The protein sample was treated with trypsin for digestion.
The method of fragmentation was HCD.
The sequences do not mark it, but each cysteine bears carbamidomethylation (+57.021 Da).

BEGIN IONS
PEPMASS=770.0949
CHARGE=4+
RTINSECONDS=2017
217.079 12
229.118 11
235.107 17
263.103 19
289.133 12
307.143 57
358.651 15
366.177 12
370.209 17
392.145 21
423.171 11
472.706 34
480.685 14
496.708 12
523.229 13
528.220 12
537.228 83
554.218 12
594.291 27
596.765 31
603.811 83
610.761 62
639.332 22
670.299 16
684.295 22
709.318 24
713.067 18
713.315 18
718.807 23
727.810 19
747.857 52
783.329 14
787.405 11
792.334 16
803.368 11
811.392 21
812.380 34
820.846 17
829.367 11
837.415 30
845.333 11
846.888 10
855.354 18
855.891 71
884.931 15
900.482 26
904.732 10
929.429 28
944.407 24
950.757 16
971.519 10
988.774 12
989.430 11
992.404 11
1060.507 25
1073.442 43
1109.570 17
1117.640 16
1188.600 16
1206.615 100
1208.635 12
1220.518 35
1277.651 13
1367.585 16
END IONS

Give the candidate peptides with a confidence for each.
{"IN(+0.98)HCRFDEFFSEGCAPGSKKDSSLCK": "99%"}

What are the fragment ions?
307.14 y(2), 594.29 y(5), 709.32 y(6), 837.42 y(7), 1109.57 y(10), 1206.62 y(11), 603.81 y(11)^2+, 1277.65 y(12), 639.33 y(12)^2+, 747.86 y(14)^2+, 812.38 y(15)^2+, 855.89 y(16)^2+, 929.43 y(17)^2+, 904.73 y(23)^3+, 713.07 y(24)^4+, 229.12 b(2), 366.18 b(3), 944.41 b(7), 472.71 b(7)^2+, 1073.44 b(8), 537.23 b(8)^2+, 1220.52 b(9), 610.76 b(9)^2+, 1367.59 b(10), 684.30 b(10)^2+, 727.81 b(11)^2+, 792.33 b(12)^2+, 820.85 b(13)^2+, 289.13 y(5)-NH3^2+, 1188.60 y(11)-H2O, 803.37 y(15)-H2O^2+, 846.89 y(16)-H2O^2+, 528.22 b(8)-H2O^2+, 718.81 b(11)-H2O^2+, 783.33 b(12)-H2O^2+, 235.11 int FS, 263.10 int FD, 370.21 int PGSK, 392.15 int FDE, 713.32 y(24)^4+ iso1